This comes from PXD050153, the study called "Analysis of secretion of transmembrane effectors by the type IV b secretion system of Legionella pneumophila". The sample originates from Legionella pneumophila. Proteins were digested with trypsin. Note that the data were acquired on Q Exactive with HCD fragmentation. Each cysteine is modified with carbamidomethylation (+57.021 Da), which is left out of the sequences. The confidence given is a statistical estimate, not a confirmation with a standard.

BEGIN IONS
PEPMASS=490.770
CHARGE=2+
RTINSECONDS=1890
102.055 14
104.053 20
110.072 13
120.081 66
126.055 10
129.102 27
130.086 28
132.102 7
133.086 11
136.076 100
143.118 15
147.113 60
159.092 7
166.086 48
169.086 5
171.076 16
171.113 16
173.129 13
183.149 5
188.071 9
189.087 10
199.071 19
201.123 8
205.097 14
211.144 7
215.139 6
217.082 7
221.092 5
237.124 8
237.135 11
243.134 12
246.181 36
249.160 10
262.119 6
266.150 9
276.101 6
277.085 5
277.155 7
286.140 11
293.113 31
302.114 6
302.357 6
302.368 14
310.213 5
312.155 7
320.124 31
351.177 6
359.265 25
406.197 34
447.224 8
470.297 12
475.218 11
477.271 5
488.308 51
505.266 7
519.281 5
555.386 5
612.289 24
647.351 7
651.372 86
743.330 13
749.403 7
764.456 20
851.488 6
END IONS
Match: ESLYELVK
Probability correct: 99%
Bonds covered: 7 of 7 | Precursor neutral mass: 979.525 Da | Order taken from the database: none
Assignments:
  147.113 y1 +K
  246.181 y2 +V
  359.265 y3 +L
  488.308 y4 +E
  651.372 y5 +Y
  764.456 y6 +L
  851.488 y7 +S
  217.082 b2 +ES
  129.102 y1-H2O
  130.086 y1-NH3
  470.297 y4-H2O
  199.071 b2-H2O
  312.155 b3-H2O
  475.218 b4-H2O
  102.055 a1
  189.087 a2
  173.129 int(SL-CO)
  201.123 int(SL)
  215.139 int(EL-CO)
  243.134 int(EL)
  249.160 int(LY-CO)
  277.155 int(LY)
  293.113 int(YE)
  406.197 int(LYE)
  505.266 int(YELV)
  519.281 int(LYEL)
  136.076 imm. Y